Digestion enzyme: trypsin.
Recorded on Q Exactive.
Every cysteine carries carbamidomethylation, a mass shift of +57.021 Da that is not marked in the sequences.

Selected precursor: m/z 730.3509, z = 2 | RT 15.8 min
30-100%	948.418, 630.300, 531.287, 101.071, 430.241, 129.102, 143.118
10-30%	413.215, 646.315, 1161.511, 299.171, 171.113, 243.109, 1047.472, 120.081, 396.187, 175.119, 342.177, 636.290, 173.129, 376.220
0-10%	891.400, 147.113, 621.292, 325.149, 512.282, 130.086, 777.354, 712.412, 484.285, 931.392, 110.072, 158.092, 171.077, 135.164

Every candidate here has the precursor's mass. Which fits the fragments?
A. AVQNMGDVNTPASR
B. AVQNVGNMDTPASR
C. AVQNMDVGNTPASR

B: AVQNVGNMDTPASR. How many b and y ions match? 8 for A, 11 for B and 8 for C.

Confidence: 0.99
Marked peaks:
  101.071 Q immonium
  143.118 a2
  158.092 y1-NH3
  171.113 b2
  175.119 y1
  243.109 int. QN
  299.171 b3
  342.177 int. VQN
  396.187 b4-NH3
  413.215 b4
  430.241 y4
  484.285 a5
  512.282 b5
  531.287 y5
  636.290 y12-H2O++
  646.315 y6
  777.354 y7
  891.400 y8
  931.392 y9-NH3
  948.418 y9